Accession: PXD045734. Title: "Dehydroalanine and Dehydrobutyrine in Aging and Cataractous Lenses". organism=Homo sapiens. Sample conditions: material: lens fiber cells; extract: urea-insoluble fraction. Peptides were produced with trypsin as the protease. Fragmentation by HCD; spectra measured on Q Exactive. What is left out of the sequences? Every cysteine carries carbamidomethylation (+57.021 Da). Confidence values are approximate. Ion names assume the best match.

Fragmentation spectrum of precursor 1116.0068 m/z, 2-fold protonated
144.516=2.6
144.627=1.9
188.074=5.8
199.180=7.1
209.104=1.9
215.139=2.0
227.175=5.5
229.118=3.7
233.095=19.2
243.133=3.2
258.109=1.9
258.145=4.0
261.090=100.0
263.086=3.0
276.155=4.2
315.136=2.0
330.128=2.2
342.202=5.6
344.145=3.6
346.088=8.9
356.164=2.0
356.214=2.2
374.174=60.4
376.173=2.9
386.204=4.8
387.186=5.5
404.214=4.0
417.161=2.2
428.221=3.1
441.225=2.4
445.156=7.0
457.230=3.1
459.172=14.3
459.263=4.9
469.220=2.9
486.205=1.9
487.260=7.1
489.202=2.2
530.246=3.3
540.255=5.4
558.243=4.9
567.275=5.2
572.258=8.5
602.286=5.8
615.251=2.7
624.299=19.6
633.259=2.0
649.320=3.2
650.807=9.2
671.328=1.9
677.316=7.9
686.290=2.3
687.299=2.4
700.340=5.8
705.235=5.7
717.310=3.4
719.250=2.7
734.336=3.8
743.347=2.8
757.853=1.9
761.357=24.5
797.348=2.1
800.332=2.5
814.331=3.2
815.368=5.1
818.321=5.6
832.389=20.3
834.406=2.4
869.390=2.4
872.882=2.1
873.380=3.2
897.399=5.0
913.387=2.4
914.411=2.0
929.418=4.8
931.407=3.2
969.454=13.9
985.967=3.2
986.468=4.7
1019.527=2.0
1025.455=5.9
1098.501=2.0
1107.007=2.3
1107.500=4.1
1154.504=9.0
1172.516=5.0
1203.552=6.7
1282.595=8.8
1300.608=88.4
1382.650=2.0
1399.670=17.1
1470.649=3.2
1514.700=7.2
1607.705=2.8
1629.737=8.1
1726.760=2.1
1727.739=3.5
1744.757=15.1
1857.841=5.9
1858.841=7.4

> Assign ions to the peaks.
  261.090 b2
  1300.608 y11
  374.174 b3
  761.357 y6
  832.389 y7
  624.299 y5
  233.095 a2
  1399.670 y12
  1744.757 y15
  459.172 int. IDDD
  969.454 y8
  650.807 y11++
  346.088 int. DDD
  1282.595 y11-H2O
  1629.737 y14
  677.316 int. PSFHAH
  1858.841 y16 iso1
  1514.700 y13
  487.260 b4
  199.180 int. II-CO
  445.156 int. DDDV
  1203.552 y10
  1857.841 y16
  602.286 b5
  700.340 y12++
  342.202 int. IID
  387.186 y3-NH3
  227.175 int. II
  540.255 int. PSFHA
  567.275 y4
  815.368 y14++
  459.263 a4
  386.204 y3-H2O
  929.418 y16++
  986.468 y17++ iso1
  276.155 y2
  1107.500 p-NH3++
  404.214 y3
  258.145 y2-H2O
  229.118 int. ID
  344.145 int. IDD
  1727.739 y15-NH3
  717.310 b6
  931.407 b8
  985.967 y17++
  243.133 int. EI
  873.380 y15++ iso1
  814.331 b7-H2O
  1470.649 b13
  457.230 int. IIDD
  469.220 int. PSFH
  743.347 y6-H2O
  1607.705 b14
  1107.007 p-H2O++
  330.128 int. DDV
  872.882 y15++
  215.139 int. EI-CO
  1382.650 y12-NH3
  914.411 b16++
  1098.501 y9-H2O
  356.164 b3-H2O
  757.853 y13++
  209.104 int. HA
  258.109 int. QE

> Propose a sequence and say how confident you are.
MEIIDDDVPSFHAHGYQEK (very high)

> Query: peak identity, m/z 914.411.
The ion observed at m/z 914.411 is b16++. It represents the first 16 residues (MEIIDDDVPSFHAHGY), charge 2+.

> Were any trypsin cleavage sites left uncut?
No missed sites.